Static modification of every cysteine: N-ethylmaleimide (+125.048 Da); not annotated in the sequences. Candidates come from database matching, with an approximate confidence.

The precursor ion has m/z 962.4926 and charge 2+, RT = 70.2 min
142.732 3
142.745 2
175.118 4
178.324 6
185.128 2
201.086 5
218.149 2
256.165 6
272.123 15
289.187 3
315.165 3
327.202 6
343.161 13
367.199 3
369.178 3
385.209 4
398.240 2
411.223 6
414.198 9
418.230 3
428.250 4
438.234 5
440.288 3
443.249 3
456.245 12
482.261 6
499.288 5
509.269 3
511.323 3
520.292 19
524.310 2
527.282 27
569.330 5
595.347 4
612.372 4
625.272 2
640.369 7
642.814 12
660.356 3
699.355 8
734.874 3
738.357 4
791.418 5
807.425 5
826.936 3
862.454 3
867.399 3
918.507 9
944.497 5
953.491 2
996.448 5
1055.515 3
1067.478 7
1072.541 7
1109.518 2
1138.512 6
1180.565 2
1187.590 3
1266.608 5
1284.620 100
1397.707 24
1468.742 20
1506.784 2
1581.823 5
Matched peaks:
185.128 → AL internal
201.086 → b2
218.149 → y2
256.165 → AAL internal
272.123 → b3
289.187 → y3
315.165 → a4
327.202 → AALA internal
343.161 → b4
385.209 → EAAL internal
418.230 → y4
428.250 → a5
438.234 → b5-H2O
456.245 → b5
499.288 → a6
509.269 → b6-H2O
527.282 → b6
612.372 → a7
625.272 → PDQHF internal
640.369 → b7
642.814 → y11²⁺
660.356 → y6
699.355 → y12²⁺
734.874 → y13²⁺
738.357 → PDQHFL internal
791.418 → y14²⁺
807.425 → y7
826.936 → y15²⁺
862.454 → y16²⁺
953.491 → prec-H2O²⁺
1055.515 → y9-NH3
1072.541 → y9
1266.608 → y11-H2O
1284.620 → y11
1397.707 → y12
1468.742 → y13
1581.823 → y14
Top hit: AEAALALPDQHFLEEAAK (0.99)
PTMs: none | Calculated mass: 1922.9738 Da | Precursor mass error: -1.6 ppm | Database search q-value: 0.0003

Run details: Species in the dataset: Yarrowia lipolytica and Rhodotorula toruloides. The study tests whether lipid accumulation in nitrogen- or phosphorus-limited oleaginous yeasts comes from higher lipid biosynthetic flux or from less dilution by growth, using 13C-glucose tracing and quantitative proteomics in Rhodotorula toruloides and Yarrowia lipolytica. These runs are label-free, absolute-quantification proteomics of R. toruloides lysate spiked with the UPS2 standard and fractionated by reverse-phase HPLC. Sample details: strain: IFO0880; material: cells; method: label-free data-dependent acquisition, Orbitrap Fusion Lumos. The sample was digested using trypsin. The data were collected using HCD fragmentation.